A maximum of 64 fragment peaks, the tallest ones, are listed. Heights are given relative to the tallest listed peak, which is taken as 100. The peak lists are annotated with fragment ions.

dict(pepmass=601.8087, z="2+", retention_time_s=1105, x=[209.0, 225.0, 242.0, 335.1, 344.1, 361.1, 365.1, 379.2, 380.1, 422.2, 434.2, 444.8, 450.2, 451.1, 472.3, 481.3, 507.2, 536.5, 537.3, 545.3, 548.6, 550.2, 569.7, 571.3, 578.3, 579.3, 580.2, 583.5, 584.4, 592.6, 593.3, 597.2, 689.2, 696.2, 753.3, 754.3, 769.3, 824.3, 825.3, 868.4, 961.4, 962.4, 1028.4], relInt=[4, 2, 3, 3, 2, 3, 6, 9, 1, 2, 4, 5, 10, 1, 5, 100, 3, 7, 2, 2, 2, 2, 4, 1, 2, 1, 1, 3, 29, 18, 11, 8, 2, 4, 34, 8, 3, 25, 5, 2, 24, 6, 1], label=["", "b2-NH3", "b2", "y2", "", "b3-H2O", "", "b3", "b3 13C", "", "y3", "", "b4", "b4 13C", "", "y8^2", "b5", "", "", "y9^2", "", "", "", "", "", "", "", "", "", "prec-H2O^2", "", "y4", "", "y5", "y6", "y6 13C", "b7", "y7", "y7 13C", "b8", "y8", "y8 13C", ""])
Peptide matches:
1) LQHAGVYVC(cam)R [0.99]
Modified residues: carbamidomethylation on C9
Elemental formula: C52H83N17O14S
Calculated mass: 1201.6026 Da
Precursor mass error: +0.2 ppm
Matched intensity: 75%
Residues whose order the peaks leave open: C9-R10

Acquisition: Conditions of this sample: run type: standard; material: synthetic tryptic peptide pool. Mass spectrometer Orbitrap Fusion ETD, fragmentation CID. Fragment m/z values are accurate only to about 0.5. Sample: chemically synthesised peptides.